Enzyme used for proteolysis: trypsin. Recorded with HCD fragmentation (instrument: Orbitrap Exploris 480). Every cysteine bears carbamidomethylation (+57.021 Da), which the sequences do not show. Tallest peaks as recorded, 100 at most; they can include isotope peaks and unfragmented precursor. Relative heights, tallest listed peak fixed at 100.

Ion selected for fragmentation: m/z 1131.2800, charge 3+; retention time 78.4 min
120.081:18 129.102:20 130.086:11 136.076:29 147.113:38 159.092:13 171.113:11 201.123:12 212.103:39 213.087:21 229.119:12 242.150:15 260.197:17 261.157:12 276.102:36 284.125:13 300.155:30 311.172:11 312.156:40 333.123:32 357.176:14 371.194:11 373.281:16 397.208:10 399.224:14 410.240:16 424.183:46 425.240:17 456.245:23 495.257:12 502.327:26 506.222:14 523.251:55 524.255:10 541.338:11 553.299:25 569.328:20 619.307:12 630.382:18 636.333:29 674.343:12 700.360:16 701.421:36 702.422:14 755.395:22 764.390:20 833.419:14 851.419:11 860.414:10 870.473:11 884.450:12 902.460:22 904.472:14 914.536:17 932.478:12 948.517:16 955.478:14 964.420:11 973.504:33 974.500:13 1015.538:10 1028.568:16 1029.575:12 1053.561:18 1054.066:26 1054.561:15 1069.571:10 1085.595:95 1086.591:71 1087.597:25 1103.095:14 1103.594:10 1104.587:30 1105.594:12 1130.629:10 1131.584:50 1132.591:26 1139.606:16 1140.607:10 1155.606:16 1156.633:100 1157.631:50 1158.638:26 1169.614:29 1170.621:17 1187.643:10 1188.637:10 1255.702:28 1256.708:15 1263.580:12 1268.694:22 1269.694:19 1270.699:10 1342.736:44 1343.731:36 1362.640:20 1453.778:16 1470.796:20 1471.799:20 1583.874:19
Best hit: ADIVGLGEFALTVPNPDVIQSVAGNNVAQELIK (prob. 0.99)
Modified residues: none; Formula: C151H247N39O49; Calculated mass: 3390.8035 Da; Precursor error: +4.3 ppm; Intensity explained: 75%; Backbone bonds with an ion: 23 of 32; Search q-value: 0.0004
Fragment annotation:
* 1156.63 = y11
* 1085.60 = y10
* 1086.59 = y10 isotope
* 523.25 = PNPDV internal
* 1157.63 = y11 isotope
* 424.18 = PNPD internal
* 1342.74 = y13
* 312.16 = PDV internal
* 212.10 = PN internal
* 147.11 = y1
* 701.42 = y6
* 1343.73 = y13 isotope
* 973.50 = b10
* 300.16 = b3
* 1169.61 = b12-H2O
* 636.33 = PNPDVI internal
* 1255.70 = y12
* 1054.07 = y20^2+ isotope
* 1158.64 = y11 2nd isotope
* 502.33 = y4
* 1087.60 = y10 2nd isotope
* 553.30 = PDVIQ internal
* 456.25 = b5
* 902.46 = b9
* 1268.69 = b13-H2O
* 755.40 = b8
* 213.09 = PD internal
* 569.33 = b6
* 1471.80 = y14 isotope
* 1470.80 = y14
* 129.10 = y1-H2O
* 1583.87 = y15
* 1269.69 = b13-H2O isotope
* 120.08 = immonium F
* 630.38 = y5
* 1053.56 = y20^2+
* 260.20 = y2
* 1170.62 = b12-H2O isotope
* 914.54 = y8
* 425.24 = PDVI internal
* 1139.61 = y11-NH3
* 1028.57 = y9
* 373.28 = y3
* 1453.78 = y14-NH3
* 1054.56 = y20^2+ 2nd isotope
* 1256.71 = y12 isotope
* 242.15 = IQ internal
* 702.42 = y6 isotope
* 955.48 = b10-H2O
* 399.22 = b4
* 1103.10 = y21^2+
* 357.18 = GLGE internal
* 974.50 = b10 isotope
* 884.45 = b9-H2O
* 229.12 = DI internal
* 201.12 = TV internal
* 1029.58 = y9 isotope
* 130.09 = y1-NH3
* 541.34 = a6
* 371.19 = QEL internal
* 311.17 = VPN internal
* 171.11 = GL internal
* 1270.70 = b13-H2O 2nd isotope
* 1140.61 = y11-NH3 isotope
* 1188.64 = b12 isotope
* 524.26 = PNPDV internal isotope
* 1187.64 = b12
* 1103.59 = y21^2+ isotope